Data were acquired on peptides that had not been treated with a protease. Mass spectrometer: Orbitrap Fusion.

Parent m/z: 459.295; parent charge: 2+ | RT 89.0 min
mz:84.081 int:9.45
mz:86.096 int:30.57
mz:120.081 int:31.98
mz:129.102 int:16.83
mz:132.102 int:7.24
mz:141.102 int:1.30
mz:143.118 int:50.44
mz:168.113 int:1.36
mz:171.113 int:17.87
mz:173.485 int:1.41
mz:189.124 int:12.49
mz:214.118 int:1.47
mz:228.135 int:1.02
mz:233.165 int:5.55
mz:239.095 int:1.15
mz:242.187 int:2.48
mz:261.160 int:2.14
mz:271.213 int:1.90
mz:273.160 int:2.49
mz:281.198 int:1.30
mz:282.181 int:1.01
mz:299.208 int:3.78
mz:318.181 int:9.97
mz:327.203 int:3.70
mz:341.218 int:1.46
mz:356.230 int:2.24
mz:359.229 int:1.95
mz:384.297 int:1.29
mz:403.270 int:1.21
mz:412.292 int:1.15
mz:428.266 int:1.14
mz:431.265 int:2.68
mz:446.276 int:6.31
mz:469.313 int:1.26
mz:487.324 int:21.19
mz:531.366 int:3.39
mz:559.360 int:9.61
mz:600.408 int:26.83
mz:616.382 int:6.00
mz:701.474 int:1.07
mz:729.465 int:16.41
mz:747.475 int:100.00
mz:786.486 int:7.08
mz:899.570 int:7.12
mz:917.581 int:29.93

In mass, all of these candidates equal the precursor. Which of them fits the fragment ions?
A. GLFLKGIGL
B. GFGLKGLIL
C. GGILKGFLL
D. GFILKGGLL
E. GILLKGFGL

GLFLKGIGL, candidate A. How many b and y ions does each candidate match? 13 for A, 2 for B, 5 for C, 9 for D and 7 for E.

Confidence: 95%
Other candidates: KIGFLGLGL (prob. 5%)
Identified fragments (top candidate):
- Imm-K-NH3, 84.081
- Imm-L/I, 86.096
- Imm-F, 120.081
- y1, 132.102
- a2, 143.118
- b2, 171.113
- y2, 189.124
- GIG internal, 228.135
- LF-CO internal, 233.165
- LK internal, 242.187
- LF internal, 261.160
- LKG internal, 299.208
- b3, 318.181
- y4-H2O, 341.218
- b7-H2O 2+, 356.230
- y4, 359.229
- a4, 403.270
- LKGI internal, 412.292
- b4, 431.265
- FLKG internal, 446.276
- y5, 487.324
- a5, 531.366
- b5, 559.360
- y6, 600.408
- b6, 616.382
- a7, 701.474
- b7, 729.465
- y7, 747.475
- b8, 786.486
- parent, 917.581